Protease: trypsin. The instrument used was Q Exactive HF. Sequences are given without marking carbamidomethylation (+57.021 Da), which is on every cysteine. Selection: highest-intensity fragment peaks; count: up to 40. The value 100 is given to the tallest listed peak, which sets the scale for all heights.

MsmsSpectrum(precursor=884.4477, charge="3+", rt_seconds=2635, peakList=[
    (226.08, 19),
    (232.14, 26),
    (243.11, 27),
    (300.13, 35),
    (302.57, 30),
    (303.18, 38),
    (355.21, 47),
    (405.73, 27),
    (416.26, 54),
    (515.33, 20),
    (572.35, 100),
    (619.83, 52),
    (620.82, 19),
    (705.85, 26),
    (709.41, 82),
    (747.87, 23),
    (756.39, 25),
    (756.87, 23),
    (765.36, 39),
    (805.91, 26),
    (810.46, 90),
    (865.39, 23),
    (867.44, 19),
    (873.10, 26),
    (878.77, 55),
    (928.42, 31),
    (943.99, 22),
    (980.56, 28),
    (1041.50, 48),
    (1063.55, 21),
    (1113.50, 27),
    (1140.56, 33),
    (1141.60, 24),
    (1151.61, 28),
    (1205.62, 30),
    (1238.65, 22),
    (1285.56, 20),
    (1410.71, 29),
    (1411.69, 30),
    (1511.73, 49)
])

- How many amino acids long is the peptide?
  26 residues in total.

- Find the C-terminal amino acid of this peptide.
  The residue is arginine (R).

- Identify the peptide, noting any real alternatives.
  NQGLNHTYIVTGDSGNGLTHGVLAGR
Chance of being right: 99%

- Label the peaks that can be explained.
  y2	232.14
y3	303.18
y4	416.26
y5	515.33
y6	572.35
y7	709.41
y7(2+)	355.21
y8	810.46
y8(2+)	405.73
y10	980.56
y12	1151.61
y13	1238.65
y13(2+)	619.83
y15	1410.71
y15(2+)	705.85
y16	1511.73
y16(2+)	756.39
y17(2+)	805.91
y19(2+)	943.99
b2	243.11
b3	300.13
b7	765.36
b8	928.42
b9	1041.50
b10	1140.56
y16-17(2+)	747.87
b2-17	226.08
parent-17(3+)	878.77

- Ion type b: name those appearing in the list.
  b2, b3, b7, b8, b9 and b10.